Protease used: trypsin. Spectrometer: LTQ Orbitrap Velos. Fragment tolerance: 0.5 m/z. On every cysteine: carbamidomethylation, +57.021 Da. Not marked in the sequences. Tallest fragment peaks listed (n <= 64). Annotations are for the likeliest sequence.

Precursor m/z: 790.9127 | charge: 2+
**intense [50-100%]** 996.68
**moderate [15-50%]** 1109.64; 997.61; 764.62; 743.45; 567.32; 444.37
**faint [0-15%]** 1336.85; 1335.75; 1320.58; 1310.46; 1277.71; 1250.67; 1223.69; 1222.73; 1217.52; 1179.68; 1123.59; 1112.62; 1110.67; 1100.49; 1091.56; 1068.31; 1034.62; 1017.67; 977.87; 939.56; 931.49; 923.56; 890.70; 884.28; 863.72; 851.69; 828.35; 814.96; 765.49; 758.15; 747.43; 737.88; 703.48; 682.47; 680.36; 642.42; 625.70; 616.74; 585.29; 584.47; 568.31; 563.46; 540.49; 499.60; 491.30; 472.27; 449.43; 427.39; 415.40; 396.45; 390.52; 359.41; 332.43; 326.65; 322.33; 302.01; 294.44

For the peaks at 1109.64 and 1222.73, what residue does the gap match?
They sit 113.09 apart, and that matches leucine or isoleucine (L/I) (residue mass 113.08).

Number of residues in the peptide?
It has 15 residues.

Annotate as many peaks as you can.
y5 (567.32) | y6 +L (680.36) | y8 +CV (939.56) | y10 +IG (1109.64) | y11 +L (1222.73) | y12 +L (1335.75) | b4 (359.41) | b5 +L (472.27) | b6 +I (585.29) | b7 +G (642.42) | y10-H2O (1091.56) | a5 (444.37) | y9 or b10-H2O (996.68) | y5+i (568.31) | y10+i (1110.67) | y11+i (1223.69)

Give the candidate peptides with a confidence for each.
GMGLLIGCVLSDAFK
Confidence in the match: almost certain

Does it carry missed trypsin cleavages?
No, none.